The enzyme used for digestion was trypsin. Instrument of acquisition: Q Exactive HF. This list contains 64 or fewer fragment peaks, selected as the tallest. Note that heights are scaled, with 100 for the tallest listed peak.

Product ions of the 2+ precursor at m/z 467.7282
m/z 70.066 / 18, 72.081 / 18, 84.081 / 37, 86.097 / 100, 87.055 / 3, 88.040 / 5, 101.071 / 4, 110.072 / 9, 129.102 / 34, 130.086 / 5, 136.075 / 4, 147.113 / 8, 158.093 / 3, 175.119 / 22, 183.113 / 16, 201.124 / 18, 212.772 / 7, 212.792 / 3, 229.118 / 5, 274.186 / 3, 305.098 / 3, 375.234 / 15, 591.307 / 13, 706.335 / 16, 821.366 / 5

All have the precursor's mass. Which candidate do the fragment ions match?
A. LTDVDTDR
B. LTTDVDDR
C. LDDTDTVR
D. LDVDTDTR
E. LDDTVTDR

Answer C: LDDTDTVR. The b and y ion matches total 2 for A, 2 for B, 7 for C, 4 for D and 5 for E.

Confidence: 0.99
Peak labels: 175.12 -> y1; 274.19 -> y2; 375.23 -> y3; 591.31 -> y5; 706.34 -> y6; 821.37 -> y7; 229.12 -> b2; 158.09 -> y1-17; 201.12 -> a2; 72.08 -> imm V; 86.10 -> imm L/I; 88.04 -> imm D